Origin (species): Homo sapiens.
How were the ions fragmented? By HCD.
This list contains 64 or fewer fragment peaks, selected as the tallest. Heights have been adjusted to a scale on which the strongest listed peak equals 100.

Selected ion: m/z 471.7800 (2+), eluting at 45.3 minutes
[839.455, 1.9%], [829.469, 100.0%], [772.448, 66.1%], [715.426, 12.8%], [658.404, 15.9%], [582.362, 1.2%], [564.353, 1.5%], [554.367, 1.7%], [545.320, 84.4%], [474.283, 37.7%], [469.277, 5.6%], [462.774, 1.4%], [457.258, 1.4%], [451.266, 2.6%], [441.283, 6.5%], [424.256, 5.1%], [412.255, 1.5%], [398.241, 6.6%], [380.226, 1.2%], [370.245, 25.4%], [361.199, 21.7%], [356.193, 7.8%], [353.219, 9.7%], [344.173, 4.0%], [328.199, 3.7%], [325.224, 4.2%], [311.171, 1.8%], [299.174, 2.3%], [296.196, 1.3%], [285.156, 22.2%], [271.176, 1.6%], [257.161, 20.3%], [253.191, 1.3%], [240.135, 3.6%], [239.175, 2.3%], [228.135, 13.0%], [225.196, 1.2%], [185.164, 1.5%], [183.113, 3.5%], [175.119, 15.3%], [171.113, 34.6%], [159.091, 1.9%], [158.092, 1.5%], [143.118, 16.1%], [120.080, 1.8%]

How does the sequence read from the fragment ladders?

The precursor ion (m/z 471.7800, charge 2+) has a neutral mass of 941.545 Da.

The y series is read from the C-terminus and starts from water plus a proton (19.018):
y1 175.119: +156.101 = R
y2 361.199: +186.080 = W
y3 474.283: +113.084 = L/I
y4 545.320: +71.037 = A
y5 658.404: +113.084 = L/I
y6 715.426: +57.022 = G
y7 772.448: +57.022 = G
y8 829.469: +57.021 = G
From: last y ion; to: whole peptide (MH+); difference: 113.08 = L/I

Starting from a proton (1.007), the b series reads from the N-terminus:
b2 171.113: +170.106 = a gap that may be A + V, or G + L/I (this step gives no order)
b3 228.135: +57.022 = G
b4 285.156: +57.021 = G
b5 398.241: +113.085 = L/I
b6 469.277: +71.036 = A
b7 582.362: +113.085 = L/I
From the last b ion to the whole peptide (MH+, less water): 342.18 = a gap that may be R + W (this step gives no order)

LGGGLALWR matches; calculated mass 941.545 Da. The ladders do not distinguish L from I.

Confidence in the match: 99%
Peak annotations: y1 = 175.119, y2 = 361.199, y3 = 474.283, y4 = 545.320, y5 = 658.404, y6 = 715.426, y7 = 772.448, y8 = 829.469, b2 = 171.113, b3 = 228.135, b4 = 285.156, b5 = 398.241, b6 = 469.277, b7 = 582.362, y1-NH3 = 158.092, y2-NH3 = 344.173, y3-NH3 = 457.258, b5-H2O = 380.226, b6-H2O = 451.266, b7-H2O = 564.353, a2 = 143.118, a4 = 257.161, a5 = 370.245, a6 = 441.283, a7 = 554.367, precursor-H2O++ = 462.774, internal-GGLA = 299.174, W immonium = 159.091